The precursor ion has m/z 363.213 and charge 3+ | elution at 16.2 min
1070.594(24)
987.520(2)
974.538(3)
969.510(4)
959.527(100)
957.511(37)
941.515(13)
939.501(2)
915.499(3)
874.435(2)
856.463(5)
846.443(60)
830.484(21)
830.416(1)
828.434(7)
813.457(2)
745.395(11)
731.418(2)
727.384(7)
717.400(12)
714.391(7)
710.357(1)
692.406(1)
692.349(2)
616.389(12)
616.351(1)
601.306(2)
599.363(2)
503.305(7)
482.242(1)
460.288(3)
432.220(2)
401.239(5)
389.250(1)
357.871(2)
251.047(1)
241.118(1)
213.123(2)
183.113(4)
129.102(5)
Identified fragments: 241.118 b2-NH3; 389.250 y3; 460.288 y4; 599.363 y5-NH3; 616.389 y5; 714.391 y6-NH3; 731.418 y6; 813.457 y7-NH3; 830.484 y7; 939.501 b8-NH3; 941.515 y8-H2O; 959.527 y8
Candidates, best first:
1) KEVDRARTI, near certain, 99%
PTMs: none; Calculated monoisotopic mass: 1086.6146 Da; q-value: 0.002; Measured neutral mass: 1086.617 Da; Order taken from the database: R7-I9

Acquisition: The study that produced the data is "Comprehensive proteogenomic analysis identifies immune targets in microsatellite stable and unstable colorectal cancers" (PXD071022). This sample is of Homo sapiens origin. Sample details: material: primary tumor tissue (large intestine); clinical group: mucinous adenocarcinoma; extract: HLA class I peptides (W6/32 immunoprecipitation). Protease: none. Acquisition instrument: Orbitrap Ascend.